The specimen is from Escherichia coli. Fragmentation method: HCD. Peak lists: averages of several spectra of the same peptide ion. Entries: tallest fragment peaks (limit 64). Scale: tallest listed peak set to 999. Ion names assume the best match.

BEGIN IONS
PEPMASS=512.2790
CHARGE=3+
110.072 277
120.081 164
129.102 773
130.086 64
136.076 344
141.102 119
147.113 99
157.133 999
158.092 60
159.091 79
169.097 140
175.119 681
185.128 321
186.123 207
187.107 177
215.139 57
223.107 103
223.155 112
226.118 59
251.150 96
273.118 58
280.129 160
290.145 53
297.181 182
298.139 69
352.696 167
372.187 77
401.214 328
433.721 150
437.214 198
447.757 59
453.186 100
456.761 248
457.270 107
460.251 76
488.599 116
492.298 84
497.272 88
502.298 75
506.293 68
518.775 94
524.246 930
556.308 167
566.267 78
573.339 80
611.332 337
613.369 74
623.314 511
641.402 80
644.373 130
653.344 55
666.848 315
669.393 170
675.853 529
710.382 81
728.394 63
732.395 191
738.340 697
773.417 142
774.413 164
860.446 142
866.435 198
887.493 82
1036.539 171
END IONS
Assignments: y1 at 175.12, y2 at 290.15, y3 at 437.21, y4 at 524.25, y5 at 623.31, y6 at 738.34, y7 at 866.44, y7++ at 433.72, y9 at 1036.54, y9++ at 518.78, y10++ at 611.33, y11++ at 675.85, y12++ at 732.40, y12+++ at 488.60, b2 at 185.13, b5 at 556.31, b6 at 669.39, b8++ at 456.76, b9++ at 506.29, y1-NH3 at 158.09, y2-NH3 at 273.12, y11-H2O++ at 666.85, b8-H2O++ at 447.76, a2 at 157.13, a6 at 641.40, VS-H2O internal at 169.10, VS internal at 187.11, EK[+57.0215]G internal at 372.19, imm F at 120.08, b8++ isotope at 457.27
Matches:
1. ALEK[+57.0215]GIKDVSFDR, good
Modified residues: carbamidomethylation on K4; Share of listed intensity explained: 63%; Source protein: Large ribosomal subunit protein uL18 (rplR, P0C018); Residues: 82-94; Organism: Escherichia coli; Residues whose order the peaks leave open: none